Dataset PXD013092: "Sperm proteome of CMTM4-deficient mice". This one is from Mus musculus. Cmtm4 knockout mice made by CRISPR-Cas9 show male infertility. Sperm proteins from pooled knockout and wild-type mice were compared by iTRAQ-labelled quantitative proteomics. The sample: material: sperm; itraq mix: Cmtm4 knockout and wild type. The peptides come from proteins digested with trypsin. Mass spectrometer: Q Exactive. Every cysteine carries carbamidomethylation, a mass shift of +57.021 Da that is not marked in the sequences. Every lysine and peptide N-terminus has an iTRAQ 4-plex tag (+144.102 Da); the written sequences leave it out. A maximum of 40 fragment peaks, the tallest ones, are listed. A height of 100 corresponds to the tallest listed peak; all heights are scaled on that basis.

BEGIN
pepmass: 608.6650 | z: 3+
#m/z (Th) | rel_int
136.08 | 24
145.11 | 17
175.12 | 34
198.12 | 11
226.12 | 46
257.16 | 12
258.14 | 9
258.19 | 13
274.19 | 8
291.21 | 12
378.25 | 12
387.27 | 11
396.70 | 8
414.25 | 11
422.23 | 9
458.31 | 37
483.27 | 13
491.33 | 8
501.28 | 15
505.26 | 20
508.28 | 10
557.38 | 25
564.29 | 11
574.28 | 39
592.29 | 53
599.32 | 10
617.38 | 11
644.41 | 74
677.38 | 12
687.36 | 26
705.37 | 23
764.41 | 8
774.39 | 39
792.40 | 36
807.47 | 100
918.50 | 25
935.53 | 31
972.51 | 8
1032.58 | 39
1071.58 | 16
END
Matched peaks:
136.08	immonium Y
145.11	whole tag
175.12	y1
198.12	PQ-CO internal
226.12	PQ internal
257.16	y2-NH3
258.14	SVA internal
258.19	b1
274.19	y2
387.27	y3
458.31	y4
505.26	b3
508.28	y9-NH3 2+
557.38	y5
564.29	a4
574.28	b4-H2O
592.29	b4
644.41	y6
677.38	a5
687.36	b5-H2O
705.37	b5
764.41	a6
774.39	b6-H2O
792.40	b6
807.47	y7
918.50	y8-NH3
935.53	y8
1032.58	y9
Assignment: LSCSLSPQYSVAIVR
Confidence in the match: near certain
Calculated mass: 1822.9733 Da
Error: -0.1 ppm
Intensity explained: 86%
Bond coverage: 13 of 14
Protein: Radial spoke head protein 6 homolog A (Rsph6a, Q8CDR2)
Protein positions: 602-616
Species: Mus musculus
Precursor neutral mass: 1822.973 Da
Residues the ladder does not order: S2-C3